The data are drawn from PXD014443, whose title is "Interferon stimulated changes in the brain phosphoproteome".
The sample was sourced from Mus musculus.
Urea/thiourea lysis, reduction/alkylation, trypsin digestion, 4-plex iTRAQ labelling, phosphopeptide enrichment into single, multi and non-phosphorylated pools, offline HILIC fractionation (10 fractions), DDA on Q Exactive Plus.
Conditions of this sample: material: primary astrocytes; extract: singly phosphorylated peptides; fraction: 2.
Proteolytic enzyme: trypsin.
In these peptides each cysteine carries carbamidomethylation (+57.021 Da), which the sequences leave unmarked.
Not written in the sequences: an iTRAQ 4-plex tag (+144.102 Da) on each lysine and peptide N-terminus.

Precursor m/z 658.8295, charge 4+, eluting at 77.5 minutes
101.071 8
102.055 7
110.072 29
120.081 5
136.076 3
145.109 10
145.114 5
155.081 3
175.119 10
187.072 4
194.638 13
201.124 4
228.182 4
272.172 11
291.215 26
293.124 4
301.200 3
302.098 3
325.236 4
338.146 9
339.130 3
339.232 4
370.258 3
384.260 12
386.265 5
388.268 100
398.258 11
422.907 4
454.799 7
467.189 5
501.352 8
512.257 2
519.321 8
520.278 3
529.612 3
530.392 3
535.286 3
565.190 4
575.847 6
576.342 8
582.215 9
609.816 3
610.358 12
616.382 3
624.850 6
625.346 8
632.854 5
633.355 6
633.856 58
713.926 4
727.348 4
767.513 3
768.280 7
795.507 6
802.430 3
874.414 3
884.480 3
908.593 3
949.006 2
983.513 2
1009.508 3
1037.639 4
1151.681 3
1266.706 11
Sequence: IKQHLENDPGS(ph)NEDADIPK
Estimated confidence: 0.99
Molecular formula: C101[13C]9H179N29[15N]3O40P | Theoretical neutral mass: 2631.2907 Da | Mass error: -0.7 ppm | Explained intensity: 67% | Bonds covered: 10 of 18 | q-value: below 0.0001 | Source protein: Thioredoxin-like protein 1 (Txnl1, Q8CDN6) | Neutral mass: 2631.289 Da | Order not shown by the fragments: I1-K2, Q3-H4, P9-A15
Marked peaks: [(101.071, "Imm-Q"), (102.055, "Imm-E"), (110.072, "Imm-H"), (145.109, "intact tag"), (155.081, "int. PG"), (187.072, "int. DA"), (194.638, "y2(2+)"), (291.215, "y1"), (302.098, "int. DAD"), (370.258, "y2-H2O"), (388.268, "y2"), (398.258, "b4(2+)"), (422.907, "b8(3+)"), (454.799, "b5(2+)"), (501.352, "y3"), (519.321, "b6(2+)"), (530.392, "b2"), (576.342, "b7(2+)"), (616.382, "y4"), (624.850, "b8-H2O(2+)"), (625.346, "b8-NH3(2+)"), (633.856, "b8(2+)"), (767.513, "a4"), (795.507, "b4"), (908.593, "b5"), (1037.639, "b6"), (1151.681, "b7"), (1266.706, "b8")]